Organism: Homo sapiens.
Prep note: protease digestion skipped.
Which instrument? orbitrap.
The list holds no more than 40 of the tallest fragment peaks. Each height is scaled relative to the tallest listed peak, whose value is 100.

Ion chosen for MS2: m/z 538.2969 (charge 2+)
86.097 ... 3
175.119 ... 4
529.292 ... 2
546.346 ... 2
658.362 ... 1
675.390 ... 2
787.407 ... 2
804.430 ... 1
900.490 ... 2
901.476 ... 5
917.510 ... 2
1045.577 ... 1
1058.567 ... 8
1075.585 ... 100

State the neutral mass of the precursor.
The expression (m/z − 1.00728) × 2 evaluates to 1074.579 Da.

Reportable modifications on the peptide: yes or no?
None to report.

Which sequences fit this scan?
#1 SAIEESRKR | 0.99

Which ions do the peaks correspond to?
86.097 imm. L/I
175.119 y1
529.292 prec-H2O++
546.346 y4
658.362 y5-NH3
675.390 y5
787.407 y6-NH3
804.430 y6
900.490 y7-NH3
901.476 b8
917.510 y7
1075.585 prec

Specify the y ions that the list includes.
y1, y4, y5, y6 and y7.

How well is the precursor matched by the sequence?
A theoretical m/z of 538.2964 puts the error at +1.0 ppm.